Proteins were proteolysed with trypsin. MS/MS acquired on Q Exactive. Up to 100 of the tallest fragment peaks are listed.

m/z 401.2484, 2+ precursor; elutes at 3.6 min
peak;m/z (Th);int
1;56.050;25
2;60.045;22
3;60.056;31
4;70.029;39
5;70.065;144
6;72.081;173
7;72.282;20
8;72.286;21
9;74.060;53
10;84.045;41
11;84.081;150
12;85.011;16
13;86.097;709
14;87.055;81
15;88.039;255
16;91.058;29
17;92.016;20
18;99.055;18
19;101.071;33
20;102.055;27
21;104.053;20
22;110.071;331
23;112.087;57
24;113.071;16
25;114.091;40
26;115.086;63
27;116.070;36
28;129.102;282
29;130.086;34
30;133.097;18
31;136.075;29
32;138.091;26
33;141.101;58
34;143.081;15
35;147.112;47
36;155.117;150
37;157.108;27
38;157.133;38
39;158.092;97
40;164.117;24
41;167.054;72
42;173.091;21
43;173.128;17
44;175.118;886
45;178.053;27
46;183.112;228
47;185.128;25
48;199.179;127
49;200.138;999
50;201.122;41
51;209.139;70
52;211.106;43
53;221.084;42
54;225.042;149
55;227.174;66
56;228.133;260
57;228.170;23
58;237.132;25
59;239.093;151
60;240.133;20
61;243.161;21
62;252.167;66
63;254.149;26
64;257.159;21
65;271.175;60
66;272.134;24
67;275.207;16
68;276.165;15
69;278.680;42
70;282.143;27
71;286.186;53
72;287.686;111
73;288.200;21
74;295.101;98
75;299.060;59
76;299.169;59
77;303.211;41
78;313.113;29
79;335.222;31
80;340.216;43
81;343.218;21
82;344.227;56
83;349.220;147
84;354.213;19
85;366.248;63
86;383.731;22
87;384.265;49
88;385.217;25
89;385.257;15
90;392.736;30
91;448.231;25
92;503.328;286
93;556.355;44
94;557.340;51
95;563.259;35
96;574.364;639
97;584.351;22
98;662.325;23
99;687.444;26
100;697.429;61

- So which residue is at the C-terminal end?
  R, arginine.

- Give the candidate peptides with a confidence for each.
  NLATVKR, good

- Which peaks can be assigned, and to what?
  175.12: y1, 303.21: y2, 503.33: y4, 252.17: y4++, 574.36: y5, 287.69: y5++, 687.44: y6, 344.23: y6++, 228.13: b2, 299.17: b3, 157.11: y1-H2O, 158.09: y1-NH3, 286.19: y2-NH3, 385.26: y3-NH3, 243.16: y4-H2O++, 556.36: y5-H2O, 557.34: y5-NH3, 278.68: y5-H2O++, 335.22: y6-H2O++, 211.11: b2-NH3, 282.14: b3-NH3, 87.06: a1, 200.14: a2, 271.18: a3, 392.74: precursor-NH3++, 157.13: internal-LA-CO, 173.09: internal-AT, 173.13: internal-TV-CO, 183.11: internal-TV-H2O, 185.13: internal-LA, 201.12: internal-TV, 228.17: internal-VK, 72.08: imm. V, 74.06: imm. T, 84.08: imm. K-NH3, 86.10: imm. L/I, 112.09: imm. R-NH3

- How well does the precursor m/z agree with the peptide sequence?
  The expected m/z is 401.2507, making the error -5.7 ppm.

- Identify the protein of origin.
  Pyruvate:ferredoxin oxidoreductase gamma subunit (porC, A0A0K2G9G6), residues 204 to 210.

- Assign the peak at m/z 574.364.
  The ion y5 accounts for m/z 574.364: the last 5 residues (ATVKR), charge 1+.

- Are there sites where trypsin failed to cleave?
  1 altogether: after K6.